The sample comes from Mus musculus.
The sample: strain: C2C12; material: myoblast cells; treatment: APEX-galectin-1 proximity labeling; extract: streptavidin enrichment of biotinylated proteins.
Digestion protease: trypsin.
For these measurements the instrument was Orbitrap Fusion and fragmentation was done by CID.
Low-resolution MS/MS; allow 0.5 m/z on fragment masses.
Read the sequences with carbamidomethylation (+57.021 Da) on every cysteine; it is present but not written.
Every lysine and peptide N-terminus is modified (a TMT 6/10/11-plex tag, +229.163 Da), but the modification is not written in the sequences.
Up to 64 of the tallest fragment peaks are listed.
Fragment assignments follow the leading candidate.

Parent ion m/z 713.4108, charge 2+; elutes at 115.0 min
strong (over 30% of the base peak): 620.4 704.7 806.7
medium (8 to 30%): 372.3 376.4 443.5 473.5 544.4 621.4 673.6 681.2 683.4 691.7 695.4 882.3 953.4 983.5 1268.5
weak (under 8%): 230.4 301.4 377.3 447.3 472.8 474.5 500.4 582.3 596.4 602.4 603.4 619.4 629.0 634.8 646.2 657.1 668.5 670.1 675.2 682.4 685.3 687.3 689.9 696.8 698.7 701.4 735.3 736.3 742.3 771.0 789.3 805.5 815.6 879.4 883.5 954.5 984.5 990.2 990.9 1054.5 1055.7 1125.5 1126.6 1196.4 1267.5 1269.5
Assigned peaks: y1 = 376.4, y2 = 473.5, y3 = 620.4, y5 = 882.3, y6 = 983.5, b1 = 301.4, b2 = 372.3, b3 = 443.5, b4 = 544.4, b5 = 691.7, b6 = 806.7, b7 = 953.4, y3-H2O = 602.4, b5-H2O = 673.6, prec-H2O(2+) = 704.7, y1 M+1 = 377.3, y2 M+1 = 474.5, y3 M+1 = 621.4, b7 M+1 = 954.5, y6 M+1 = 984.5
Assignment: AAATFDFPK
Confidence: near certain
Modifications: only the fixed ones
Share of listed intensity explained: 67%
From protein: Deoxyribonuclease-1-like 1 (Dnase1l1, Q9D7J6)
Location: 258-266
Protein's organism: Mus musculus
Observed mass: 1424.807 Da
Stretches of unproven order: none